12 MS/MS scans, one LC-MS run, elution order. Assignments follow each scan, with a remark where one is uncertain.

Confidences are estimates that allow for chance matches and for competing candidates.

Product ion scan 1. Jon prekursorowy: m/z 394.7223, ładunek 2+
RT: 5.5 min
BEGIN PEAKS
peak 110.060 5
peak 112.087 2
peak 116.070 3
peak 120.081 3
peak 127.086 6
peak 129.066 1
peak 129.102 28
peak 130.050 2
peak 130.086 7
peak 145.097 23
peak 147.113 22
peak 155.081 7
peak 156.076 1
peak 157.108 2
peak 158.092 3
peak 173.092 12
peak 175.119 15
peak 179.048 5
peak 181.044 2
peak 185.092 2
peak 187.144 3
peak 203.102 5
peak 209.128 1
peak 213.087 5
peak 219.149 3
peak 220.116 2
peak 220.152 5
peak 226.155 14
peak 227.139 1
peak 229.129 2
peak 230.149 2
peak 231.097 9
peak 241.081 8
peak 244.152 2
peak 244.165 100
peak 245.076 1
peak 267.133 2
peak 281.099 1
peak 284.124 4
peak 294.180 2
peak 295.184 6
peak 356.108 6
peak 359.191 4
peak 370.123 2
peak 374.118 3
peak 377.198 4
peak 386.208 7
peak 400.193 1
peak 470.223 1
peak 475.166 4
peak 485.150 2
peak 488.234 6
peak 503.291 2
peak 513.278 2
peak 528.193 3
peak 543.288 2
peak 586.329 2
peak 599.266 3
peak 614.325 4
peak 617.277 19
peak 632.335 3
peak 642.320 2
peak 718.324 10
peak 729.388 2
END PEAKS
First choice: REVSAAR
Probability correct: 0.60
Precursor neutral mass: 787.430 Da
Interpreted peaks: 175.119 y1 | 503.291 y5 | 632.335 y6 | 543.288 b5 | 614.325 b6 | 157.108 y1-H2O | 158.092 y1-NH3 | 229.129 y2-NH3 | 586.329 a6 | 386.208 precursor-NH3²⁺ | 112.087 Imm-R-NH3

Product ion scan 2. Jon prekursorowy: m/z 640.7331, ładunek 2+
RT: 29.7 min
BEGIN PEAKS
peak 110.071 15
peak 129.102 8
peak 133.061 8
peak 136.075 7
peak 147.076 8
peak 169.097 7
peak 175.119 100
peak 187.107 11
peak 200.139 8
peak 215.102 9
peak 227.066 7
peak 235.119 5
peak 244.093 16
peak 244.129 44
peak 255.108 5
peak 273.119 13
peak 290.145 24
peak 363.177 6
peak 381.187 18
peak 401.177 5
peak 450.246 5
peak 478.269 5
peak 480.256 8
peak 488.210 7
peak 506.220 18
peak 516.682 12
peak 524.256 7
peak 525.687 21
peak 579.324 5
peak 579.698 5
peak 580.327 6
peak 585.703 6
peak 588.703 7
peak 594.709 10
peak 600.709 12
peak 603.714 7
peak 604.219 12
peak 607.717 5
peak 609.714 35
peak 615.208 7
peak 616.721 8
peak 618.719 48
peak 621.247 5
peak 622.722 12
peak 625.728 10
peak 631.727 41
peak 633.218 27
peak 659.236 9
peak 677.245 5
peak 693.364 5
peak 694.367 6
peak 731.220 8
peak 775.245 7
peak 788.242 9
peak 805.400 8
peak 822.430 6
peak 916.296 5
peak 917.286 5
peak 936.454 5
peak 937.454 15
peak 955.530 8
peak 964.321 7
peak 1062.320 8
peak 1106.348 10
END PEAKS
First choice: TEYEVDSEDR + a calcium ion in place of two protons (+37.947 Da) (site open)
Probability correct: 0.90
Species: Bos taurus
Precursor neutral mass: 1279.452 Da
Interpreted peaks: 175.119 y1 | 290.145 y2 | 506.220 y4 | 621.247 y5 | 525.687 y8²⁺ | 775.245 b6 | 1106.348 b9 | 273.119 y2-NH3 | 401.177 y3-H2O | 488.210 y4-H2O | 604.219 y5-NH3 | 516.682 y8-H2O²⁺ | 631.727 precursor-H2O²⁺ | 136.075 Imm-Y

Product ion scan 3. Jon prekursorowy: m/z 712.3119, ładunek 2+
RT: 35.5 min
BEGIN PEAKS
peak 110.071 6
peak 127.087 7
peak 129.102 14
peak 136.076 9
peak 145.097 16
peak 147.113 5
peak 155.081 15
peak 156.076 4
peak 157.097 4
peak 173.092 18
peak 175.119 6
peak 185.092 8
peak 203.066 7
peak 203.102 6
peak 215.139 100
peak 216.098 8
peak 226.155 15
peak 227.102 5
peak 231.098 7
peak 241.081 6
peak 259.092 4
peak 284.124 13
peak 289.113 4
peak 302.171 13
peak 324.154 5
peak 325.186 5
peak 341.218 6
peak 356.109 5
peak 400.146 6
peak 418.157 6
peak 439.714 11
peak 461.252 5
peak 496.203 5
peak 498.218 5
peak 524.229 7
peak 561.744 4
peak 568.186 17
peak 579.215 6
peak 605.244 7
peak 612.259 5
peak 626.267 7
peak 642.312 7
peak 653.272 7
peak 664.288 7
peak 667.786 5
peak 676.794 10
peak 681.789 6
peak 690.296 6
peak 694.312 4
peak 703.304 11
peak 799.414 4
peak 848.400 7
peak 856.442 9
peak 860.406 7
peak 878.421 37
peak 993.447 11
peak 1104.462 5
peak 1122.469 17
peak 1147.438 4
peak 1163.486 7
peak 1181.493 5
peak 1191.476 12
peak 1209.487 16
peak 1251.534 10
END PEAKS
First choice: ATEEDPKEAESPV, carrying a sodium ion in place of a proton (+21.982 Da) at an undetermined site
Probability correct: 0.90
Species: Bos taurus
Precursor neutral mass: 1422.609 Da
Interpreted peaks: 215.139 y2 | 302.171 y3 | 524.229 y5 | 653.272 y6 | 878.421 y8 | 439.714 y8²⁺ | 993.447 y9 | 561.744 y10²⁺ | 1251.534 y11 | 626.267 y11²⁺ | 676.794 y12²⁺ | 173.092 b2 | 1209.487 b11 | 605.244 b11²⁺ | 860.406 y8-H2O | 667.786 y12-H2O²⁺ | 155.081 b2-H2O | 284.124 b3-H2O | 1191.476 b11-H2O | 145.097 a2 | 1181.493 a11 | 703.304 precursor-H2O²⁺ | 157.097 SP-CO internal | 185.092 SP internal | 203.102 TE-CO internal | 226.155 PK internal | 231.098 TE internal | 241.081 EE-H2O internal | 259.092 EE internal | 664.288 PKEAE(+21.98)S internal

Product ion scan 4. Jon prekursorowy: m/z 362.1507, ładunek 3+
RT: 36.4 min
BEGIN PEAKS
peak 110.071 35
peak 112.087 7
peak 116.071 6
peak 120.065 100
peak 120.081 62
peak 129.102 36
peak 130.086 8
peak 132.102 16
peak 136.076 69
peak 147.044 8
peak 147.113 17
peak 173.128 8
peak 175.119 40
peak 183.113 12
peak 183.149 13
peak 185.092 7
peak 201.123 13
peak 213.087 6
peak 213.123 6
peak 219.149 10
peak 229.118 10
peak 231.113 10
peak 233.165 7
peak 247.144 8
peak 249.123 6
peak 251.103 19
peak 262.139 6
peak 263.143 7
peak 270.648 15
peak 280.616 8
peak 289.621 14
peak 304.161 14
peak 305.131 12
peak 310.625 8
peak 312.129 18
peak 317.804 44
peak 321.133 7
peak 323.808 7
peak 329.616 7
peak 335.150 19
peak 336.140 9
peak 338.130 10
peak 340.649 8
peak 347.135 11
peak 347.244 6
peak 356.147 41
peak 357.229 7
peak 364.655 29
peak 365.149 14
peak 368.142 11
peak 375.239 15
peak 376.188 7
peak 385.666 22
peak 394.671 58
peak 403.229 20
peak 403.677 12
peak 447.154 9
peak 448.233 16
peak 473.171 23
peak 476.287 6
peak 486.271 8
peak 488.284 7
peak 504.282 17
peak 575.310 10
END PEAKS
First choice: DYIDHVER + a calcium ion in place of two protons (+37.947 Da) (site open)
Probability correct: 0.90
Species: Bos taurus
Precursor neutral mass: 1083.430 Da
Interpreted peaks: 175.119 y1 | 304.161 y2 | 403.229 y3 | 270.648 y4²⁺ | 347.135 y5²⁺ | 403.677 y6²⁺ | 323.808 y7³⁺ | 338.130 y5-H2O²⁺ | 394.671 y6-H2O²⁺ | 251.103 a2 | 356.147 precursor-H2O³⁺ | 110.071 Imm-H | 112.087 Imm-R-NH3 | 136.076 Imm-Y

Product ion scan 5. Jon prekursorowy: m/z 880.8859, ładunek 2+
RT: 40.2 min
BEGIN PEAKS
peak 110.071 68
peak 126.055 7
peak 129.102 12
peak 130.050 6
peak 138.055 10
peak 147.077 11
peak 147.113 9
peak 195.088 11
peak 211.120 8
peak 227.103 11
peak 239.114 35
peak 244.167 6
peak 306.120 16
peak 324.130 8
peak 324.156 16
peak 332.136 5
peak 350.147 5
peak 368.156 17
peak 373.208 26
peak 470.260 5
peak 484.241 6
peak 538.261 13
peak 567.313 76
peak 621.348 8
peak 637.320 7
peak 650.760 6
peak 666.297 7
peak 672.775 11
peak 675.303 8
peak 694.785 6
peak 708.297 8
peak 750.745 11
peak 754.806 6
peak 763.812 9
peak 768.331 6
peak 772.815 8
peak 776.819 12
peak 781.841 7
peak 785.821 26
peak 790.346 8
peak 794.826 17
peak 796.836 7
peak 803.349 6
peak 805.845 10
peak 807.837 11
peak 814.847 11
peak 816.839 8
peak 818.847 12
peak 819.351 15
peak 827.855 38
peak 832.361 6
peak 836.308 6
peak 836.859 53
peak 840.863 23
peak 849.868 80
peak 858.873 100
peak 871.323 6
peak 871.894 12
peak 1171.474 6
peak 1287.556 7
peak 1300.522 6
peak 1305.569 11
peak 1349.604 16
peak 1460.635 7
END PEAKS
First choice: HTEPNETTPLTEPEK and a calcium ion in place of two protons (+37.947 Da), position not fixed by the fragments
Probability correct: 0.40
Precursor neutral mass: 1759.757 Da
Interpreted peaks: 147.113 y1 | 373.208 y3 | 239.114 b2 | 368.156 b3 | 694.785 b12²⁺ | 807.837 b14²⁺ | 129.102 y1-H2O | 484.241 y4-H2O | 803.349 y14-H2O²⁺ | 350.147 b3-H2O | 211.120 a2 | 110.071 Imm-H

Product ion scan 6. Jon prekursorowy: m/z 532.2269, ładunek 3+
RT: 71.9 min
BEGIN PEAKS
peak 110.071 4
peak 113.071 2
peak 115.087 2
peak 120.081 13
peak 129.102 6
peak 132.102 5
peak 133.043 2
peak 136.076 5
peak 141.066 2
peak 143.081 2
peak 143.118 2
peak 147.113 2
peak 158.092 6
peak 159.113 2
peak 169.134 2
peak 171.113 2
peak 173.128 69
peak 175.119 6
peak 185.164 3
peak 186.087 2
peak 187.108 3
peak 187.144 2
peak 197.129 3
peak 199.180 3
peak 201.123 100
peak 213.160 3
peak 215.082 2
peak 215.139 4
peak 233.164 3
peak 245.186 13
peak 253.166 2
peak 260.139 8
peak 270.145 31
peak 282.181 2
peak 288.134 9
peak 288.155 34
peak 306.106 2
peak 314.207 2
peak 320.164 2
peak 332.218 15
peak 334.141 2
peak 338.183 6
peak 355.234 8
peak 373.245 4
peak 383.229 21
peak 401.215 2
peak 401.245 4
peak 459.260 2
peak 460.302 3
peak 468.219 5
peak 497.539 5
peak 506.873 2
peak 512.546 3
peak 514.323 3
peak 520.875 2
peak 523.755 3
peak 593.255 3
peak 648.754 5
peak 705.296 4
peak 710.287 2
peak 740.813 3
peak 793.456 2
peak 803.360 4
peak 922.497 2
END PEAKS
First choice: unknown
Precursor neutral mass: 1593.659 Da

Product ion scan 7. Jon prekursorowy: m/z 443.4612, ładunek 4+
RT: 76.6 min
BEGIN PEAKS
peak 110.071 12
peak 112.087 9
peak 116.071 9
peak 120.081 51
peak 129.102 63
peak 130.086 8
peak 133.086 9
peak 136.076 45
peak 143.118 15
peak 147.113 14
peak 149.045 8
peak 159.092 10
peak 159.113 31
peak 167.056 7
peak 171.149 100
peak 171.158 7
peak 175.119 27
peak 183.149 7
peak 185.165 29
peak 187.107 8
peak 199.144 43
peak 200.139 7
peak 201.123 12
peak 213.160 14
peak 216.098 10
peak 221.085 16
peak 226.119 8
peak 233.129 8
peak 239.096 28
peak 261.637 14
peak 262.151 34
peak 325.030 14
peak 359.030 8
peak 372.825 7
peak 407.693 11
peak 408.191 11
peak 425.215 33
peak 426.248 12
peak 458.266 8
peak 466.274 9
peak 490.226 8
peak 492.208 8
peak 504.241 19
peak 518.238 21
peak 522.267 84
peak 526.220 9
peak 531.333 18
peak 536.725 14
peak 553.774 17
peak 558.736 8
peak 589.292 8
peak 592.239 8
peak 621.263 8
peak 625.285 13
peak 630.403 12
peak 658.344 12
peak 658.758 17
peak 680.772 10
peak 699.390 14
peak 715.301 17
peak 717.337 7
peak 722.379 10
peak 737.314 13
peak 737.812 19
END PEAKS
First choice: VVVLDEPTSGVDPYSR, carrying a calcium ion in place of two protons (+37.947 Da) at an undetermined site
Probability correct: 0.90
Species: Bos taurus
Precursor neutral mass: 1769.816 Da
Interpreted peaks: 175.119 y1 | 262.151 y2 | 425.215 y3 | 522.267 y4 | 261.637 y4²⁺ | 558.736 y10²⁺ | 680.772 y12²⁺ | 737.314 y13²⁺ | 199.144 b2 | 408.191 y3-NH3 | 171.149 a2 | 112.087 Imm-R-NH3 | 136.076 Imm-Y | 737.812 y13²⁺ M+1

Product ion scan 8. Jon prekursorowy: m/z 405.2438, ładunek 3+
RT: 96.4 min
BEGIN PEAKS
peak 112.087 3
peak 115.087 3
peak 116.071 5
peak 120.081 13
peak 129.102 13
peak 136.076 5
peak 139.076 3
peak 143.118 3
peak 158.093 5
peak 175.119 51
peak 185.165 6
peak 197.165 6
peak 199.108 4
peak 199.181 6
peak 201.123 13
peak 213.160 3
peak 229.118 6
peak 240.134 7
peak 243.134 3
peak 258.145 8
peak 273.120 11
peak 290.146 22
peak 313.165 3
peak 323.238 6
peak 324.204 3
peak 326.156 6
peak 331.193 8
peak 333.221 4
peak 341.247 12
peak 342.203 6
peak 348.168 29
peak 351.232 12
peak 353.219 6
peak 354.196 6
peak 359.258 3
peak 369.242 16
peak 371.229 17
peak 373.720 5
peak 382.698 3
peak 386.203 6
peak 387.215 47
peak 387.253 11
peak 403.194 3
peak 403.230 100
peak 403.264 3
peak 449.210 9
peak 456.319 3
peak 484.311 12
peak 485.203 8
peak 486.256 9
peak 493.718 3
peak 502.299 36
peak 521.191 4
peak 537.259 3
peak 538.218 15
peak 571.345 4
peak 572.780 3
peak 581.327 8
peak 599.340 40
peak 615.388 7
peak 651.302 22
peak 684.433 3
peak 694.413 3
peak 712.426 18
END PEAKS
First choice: KEIIDLVLDR
Probability correct: 0.50
Lower-ranked matches: KELIDLVLDR 0.50
Mass alone cannot separate the I and L versions.
Precursor neutral mass: 1212.710 Da
Interpreted peaks (best match): 175.119 y1 | 290.146 y2 | 403.230 y3 | 502.299 y4 | 615.388 y5 | 258.145 b2 | 371.229 b3 | 484.311 b4 | 599.340 b5 | 712.426 b6 | 158.093 y1-NH3 | 273.120 y2-NH3 | 386.203 y3-NH3 | 240.134 b2-H2O | 353.219 b3-H2O | 581.327 b5-H2O | 694.413 b6-H2O | 456.319 a4 | 571.345 a5 | 684.433 a6 | 185.165 LV-CO internal | 201.123 ID-CO internal | 213.160 LV internal | 229.118 ID internal | 243.134 EI internal | 342.203 IID internal | 112.087 Imm-R-NH3

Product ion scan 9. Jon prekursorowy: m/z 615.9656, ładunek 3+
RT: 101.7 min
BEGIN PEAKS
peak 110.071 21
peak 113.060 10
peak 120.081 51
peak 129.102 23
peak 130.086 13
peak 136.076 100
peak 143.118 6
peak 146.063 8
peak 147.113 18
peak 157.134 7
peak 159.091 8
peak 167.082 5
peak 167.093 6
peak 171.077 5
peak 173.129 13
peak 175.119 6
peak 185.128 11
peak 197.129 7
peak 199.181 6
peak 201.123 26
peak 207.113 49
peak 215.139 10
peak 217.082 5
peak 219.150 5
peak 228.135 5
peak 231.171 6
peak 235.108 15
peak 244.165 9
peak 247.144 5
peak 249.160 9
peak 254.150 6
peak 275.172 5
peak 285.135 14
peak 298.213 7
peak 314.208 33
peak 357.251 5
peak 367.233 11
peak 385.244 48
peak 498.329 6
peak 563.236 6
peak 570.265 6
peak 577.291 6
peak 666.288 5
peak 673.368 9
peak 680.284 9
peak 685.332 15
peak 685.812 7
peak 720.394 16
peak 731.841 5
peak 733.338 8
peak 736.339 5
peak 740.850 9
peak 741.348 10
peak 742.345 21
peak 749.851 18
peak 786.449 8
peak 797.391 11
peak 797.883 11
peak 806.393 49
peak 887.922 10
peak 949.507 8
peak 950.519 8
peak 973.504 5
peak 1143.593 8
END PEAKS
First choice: AYLESEVAISEELVQK plus a calcium ion in place of two protons (+37.947 Da), site not determined
Probability correct: 0.90
Species: Bos taurus
Precursor neutral mass: 1844.875 Da
Interpreted peaks: 147.113 y1 | 275.172 y2 | 244.165 y4²⁺ | 577.291 y10²⁺ | 685.332 y12²⁺ | 749.851 y13²⁺ | 806.393 y14²⁺ | 887.922 y15²⁺ | 235.108 b2 | 129.102 y1-H2O | 130.086 y1-NH3 | 740.850 y13-H2O²⁺ | 797.391 y14-H2O²⁺ | 797.883 y14-NH3²⁺ | 207.113 a2 | 136.076 Imm-Y | 741.348 y13-H2O²⁺ M+1

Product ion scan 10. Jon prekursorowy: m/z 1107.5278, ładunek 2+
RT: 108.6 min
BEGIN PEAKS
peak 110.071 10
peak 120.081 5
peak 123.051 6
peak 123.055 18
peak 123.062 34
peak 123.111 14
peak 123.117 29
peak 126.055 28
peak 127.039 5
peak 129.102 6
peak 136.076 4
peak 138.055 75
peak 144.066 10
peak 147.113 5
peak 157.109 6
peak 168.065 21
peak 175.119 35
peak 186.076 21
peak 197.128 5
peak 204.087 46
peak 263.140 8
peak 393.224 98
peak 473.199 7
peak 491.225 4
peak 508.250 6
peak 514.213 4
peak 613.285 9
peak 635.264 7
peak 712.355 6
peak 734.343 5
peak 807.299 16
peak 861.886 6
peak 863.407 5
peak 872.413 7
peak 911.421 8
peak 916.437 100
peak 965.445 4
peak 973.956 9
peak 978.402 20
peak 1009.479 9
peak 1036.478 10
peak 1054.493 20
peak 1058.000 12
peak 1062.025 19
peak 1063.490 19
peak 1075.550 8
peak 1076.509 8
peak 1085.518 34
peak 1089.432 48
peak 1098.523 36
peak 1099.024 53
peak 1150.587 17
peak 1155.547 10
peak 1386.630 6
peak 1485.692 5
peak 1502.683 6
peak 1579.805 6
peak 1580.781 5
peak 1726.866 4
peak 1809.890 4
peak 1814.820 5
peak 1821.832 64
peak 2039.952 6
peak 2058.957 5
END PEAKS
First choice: VPADTEVVC(+57.02)APPTAYIDFAR and a sodium ion in place of a proton (+21.982 Da), position not fixed by the fragments
Probability correct: 0.90
Species: Bos taurus
Precursor neutral mass: 2213.041 Da
Interpreted peaks: 175.119 y1 | 393.224 y3 | 508.250 y4 | 1150.587 y10 | 1579.805 y14 | 1809.890 y16 | 973.956 y17²⁺ | 1009.479 y18²⁺ | 1058.000 y19²⁺ | 197.128 b2 | 635.264 b6 | 734.343 b7 | 1821.832 b17 | 2039.952 b19 | 157.109 y1-H2O | 491.225 y4-NH3 | 965.445 y17-NH3²⁺ | 1098.523 precursor-H2O²⁺ | 1099.024 precursor-NH3²⁺ | 120.081 Imm-F | 136.076 Imm-Y

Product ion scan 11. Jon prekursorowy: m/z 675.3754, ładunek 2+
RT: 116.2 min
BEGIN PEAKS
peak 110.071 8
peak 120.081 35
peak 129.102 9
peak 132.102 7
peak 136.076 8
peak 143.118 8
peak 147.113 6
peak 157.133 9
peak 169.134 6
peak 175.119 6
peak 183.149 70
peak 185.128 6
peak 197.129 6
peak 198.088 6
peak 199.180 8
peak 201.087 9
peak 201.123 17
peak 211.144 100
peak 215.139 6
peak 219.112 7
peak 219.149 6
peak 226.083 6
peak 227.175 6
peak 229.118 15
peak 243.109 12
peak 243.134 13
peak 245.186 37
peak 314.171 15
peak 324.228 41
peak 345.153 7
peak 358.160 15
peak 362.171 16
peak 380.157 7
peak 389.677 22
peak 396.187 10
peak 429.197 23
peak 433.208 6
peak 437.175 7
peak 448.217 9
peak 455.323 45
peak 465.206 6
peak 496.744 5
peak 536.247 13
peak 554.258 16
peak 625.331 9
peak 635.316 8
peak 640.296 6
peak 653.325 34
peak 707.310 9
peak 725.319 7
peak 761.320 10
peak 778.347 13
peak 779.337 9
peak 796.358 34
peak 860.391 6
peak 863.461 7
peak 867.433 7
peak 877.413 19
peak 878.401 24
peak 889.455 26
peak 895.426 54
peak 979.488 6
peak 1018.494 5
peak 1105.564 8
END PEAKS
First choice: QNPGGPSSAVPLLL
Probability correct: 0.90
Formula: C60H100N16O19
Error: +0.9 ppm
Species: Bos taurus
Precursor neutral mass: 1348.736 Da
Termini: one end was not made by the enzyme
Order taken from the database: Q1-N2, P3-S8, P11-L12
Interpreted peaks: 132.102 y1 | 245.186 y2 | 455.323 y4 | 243.109 b2 | 725.319 b8 | 796.358 b9 | 895.426 b10 | 1105.564 b12 | 227.175 y2-H2O | 226.083 b2-NH3 | 380.157 b4-NH3 | 437.175 b5-NH3 | 707.310 b8-H2O | 778.347 b9-H2O | 779.337 b9-NH3 | 877.413 b10-H2O | 878.401 b10-NH3 | 867.433 a10 | 324.228 PLL internal | 396.187 PGGPS internal

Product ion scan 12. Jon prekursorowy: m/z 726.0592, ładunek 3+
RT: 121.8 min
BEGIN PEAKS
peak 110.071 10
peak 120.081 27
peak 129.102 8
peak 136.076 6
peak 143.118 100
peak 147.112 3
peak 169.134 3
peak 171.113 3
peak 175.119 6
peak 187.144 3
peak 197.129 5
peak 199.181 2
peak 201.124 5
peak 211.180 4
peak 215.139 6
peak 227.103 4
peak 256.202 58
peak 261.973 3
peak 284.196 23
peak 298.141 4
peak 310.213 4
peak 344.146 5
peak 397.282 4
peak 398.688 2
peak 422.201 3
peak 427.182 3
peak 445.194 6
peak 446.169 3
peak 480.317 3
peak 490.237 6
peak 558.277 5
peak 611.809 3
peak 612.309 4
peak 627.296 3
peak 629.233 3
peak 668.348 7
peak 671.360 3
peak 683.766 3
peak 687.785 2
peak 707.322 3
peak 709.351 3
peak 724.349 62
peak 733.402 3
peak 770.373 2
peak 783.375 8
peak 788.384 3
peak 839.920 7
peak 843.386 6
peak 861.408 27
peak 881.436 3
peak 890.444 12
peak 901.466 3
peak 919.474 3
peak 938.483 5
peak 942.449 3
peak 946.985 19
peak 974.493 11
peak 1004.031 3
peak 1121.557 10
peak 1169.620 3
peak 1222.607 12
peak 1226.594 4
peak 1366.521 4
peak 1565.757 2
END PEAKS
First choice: (+57.02)-IILTLDDITFLHPHGGNSR
Probability correct: 0.85
Formula: C97H154N28O29
Error: +5.6 ppm
Species: Bos taurus
Precursor neutral mass: 2175.156 Da
Order taken from the database: G15-S18
Interpreted peaks: 175.119 y1 | 490.237 y5 | 627.296 y6 | 724.349 y7 | 861.408 y8 | 974.493 y9 | 1121.557 y10 | 1222.607 y11 | 611.809 y11²⁺ | 668.348 y12²⁺ | 1565.757 y14 | 783.375 y14²⁺ | 839.920 y15²⁺ | 890.444 y16²⁺ | 946.985 y17²⁺ | 171.113 b1 | 284.196 b2 | 397.282 b3 | 707.322 y7-NH3 | 422.201 y8-H2O²⁺ | 881.436 y16-H2O²⁺ | 480.317 b4-H2O | 143.118 a1 | 256.202 a2 | 187.144 LT-CO internal | 197.129 LT-H2O internal | 215.139 LT internal | 344.146 LDD internal | 445.194 TLDD internal | 110.071 Imm-H | 120.081 Imm-F | 612.309 y11²⁺ M+1

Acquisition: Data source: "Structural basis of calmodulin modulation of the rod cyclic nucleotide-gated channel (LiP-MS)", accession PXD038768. Source species: Bos taurus. Conditions of this sample: material: rod outer segment membranes. Digestion of the proteins employed trypsin. The instrument in this experiment was Orbitrap Exploris 480; ions were fragmented by HCD.